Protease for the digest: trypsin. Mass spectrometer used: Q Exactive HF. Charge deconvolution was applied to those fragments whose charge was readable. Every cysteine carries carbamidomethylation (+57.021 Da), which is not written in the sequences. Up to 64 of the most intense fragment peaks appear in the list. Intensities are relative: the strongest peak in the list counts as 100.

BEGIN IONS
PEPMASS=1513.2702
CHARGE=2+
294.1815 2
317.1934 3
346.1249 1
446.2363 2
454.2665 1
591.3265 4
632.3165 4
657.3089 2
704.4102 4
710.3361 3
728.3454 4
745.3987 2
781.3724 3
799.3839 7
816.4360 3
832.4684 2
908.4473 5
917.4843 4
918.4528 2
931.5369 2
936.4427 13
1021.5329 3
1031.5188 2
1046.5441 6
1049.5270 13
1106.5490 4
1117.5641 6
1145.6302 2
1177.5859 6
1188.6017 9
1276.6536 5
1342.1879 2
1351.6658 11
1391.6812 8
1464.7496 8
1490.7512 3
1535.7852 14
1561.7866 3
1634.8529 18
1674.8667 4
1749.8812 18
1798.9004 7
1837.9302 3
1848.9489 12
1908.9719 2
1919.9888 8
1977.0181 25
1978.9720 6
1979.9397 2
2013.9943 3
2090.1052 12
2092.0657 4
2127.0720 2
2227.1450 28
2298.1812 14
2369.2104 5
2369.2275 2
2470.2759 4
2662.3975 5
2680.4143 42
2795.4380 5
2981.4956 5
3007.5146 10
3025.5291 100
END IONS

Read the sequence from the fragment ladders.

With a charge of 2+, the precursor at m/z 1513.2702 amounts to 3024.526 Da as a neutral molecule.

y ions read from the C-terminal end; the starting point is water plus a proton (19.018):
y? 317.1934: +298.1756 = residues left unassigned
y? 446.2363: +129.0429 = E
y? 632.3165: +186.0802 = W
y? 745.3987: +113.0822 = L/I
y? 816.4360: +71.0373 = A
y? 917.4843: +101.0483 = T
y? 1117.5641: +200.0798 = a gap that could be A + E
y? 1188.6017: +71.0376 = A
y? 1351.6658: +163.0641 = Y
y? 1464.7496: +113.0838 = L/I
y? 1535.7852: +71.0356 = A
y? 1634.8529: +99.0677 = V
y? 1749.8812: +115.0283 = D
y? 1848.9489: +99.0677 = V
y? 1919.9888: +71.0399 = A
y? 1977.0181: +57.0293 = G
y? 2090.1052: +113.0871 = L/I
y? 2227.1450: +137.0398 = H
y? 2298.1812: +71.0362 = A
y? 2369.2275: +71.0463 = A
y? 2470.2759: +101.0484 = T
y? 2680.4143: +210.1384 = a gap that could be L/I + P
y? 2795.4380: +115.0237 = D
Remainder from the last y ion to MH+: 230.10 = a gap that could be E + T, or M + V

b series read N-terminus first; origin at a proton (1.007):
b? 346.1249: +345.1176 = residues left unassigned
b? 657.3089: +311.1840 = residues left unassigned
b? 728.3454: +71.0365 = A
b? 799.3839: +71.0385 = A
b? 936.4427: +137.0588 = H
b? 1049.5270: +113.0843 = L/I
b? 1106.5490: +57.0220 = G
b? 1177.5859: +71.0369 = A
b? 1276.6536: +99.0677 = V
b? 1391.6812: +115.0276 = D
b? 1490.7512: +99.0700 = V
b? 1561.7866: +71.0354 = A
b? 1674.8667: +113.0801 = L/I
b? 1837.9302: +163.0635 = Y
b? 1908.9719: +71.0417 = A

These singly charged ions give only part of the sequence: {230.10}D{210.1384}TAAHLGAVDVALYA{200.0798}TALWE{298.1756}. L stands for leucine or isoleucine, which have the same mass.

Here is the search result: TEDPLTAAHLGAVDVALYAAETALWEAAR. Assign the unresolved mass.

- TE: calculated 230.090, observed 230.10
- PL: calculated 210.137, observed 210.1384
- AE: calculated 200.080, observed 200.0798
- AAR: calculated 298.175, observed 298.1756
The whole peptide comes to 3024.519 Da, against 3024.526 measured.

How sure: secure, 99%
Peaks accounted for: 317.1934 y3; 346.1249 b3; 446.2363 y4; 454.2665 int PLTAA; 591.3265 int PLTAAH; 632.3165 y5; 657.3089 b6; 710.3361 b7-H2O; 728.3454 b7; 745.3987 y6; 781.3724 b8-H2O; 799.3839 b8; 816.4360 y7; 908.4473 a9; 917.4843 y8; 936.4427 b9; 1021.5329 a10; 1031.5188 b10-H2O; 1049.5270 b10; 1106.5490 b11; 1117.5641 y10; 1177.5859 b12; 1188.6017 y11; 1276.6536 b13; 1351.6658 y12; 1391.6812 b14; 1464.7496 y13; 1490.7512 b15; 1535.7852 y14; 1561.7866 b16; 1634.8529 y15; 1674.8667 b17; 1749.8812 y16; 1837.9302 b18; 1848.9489 y17; 1908.9719 b19; 1919.9888 y18; 1977.0181 y19; 2090.1052 y20; 2227.1450 y21; 2298.1812 y22; 2369.2275 y23; 2470.2759 y24; 2662.3975 y26-H2O; 2680.4143 y26; 2795.4380 y27; 3025.5291 precursor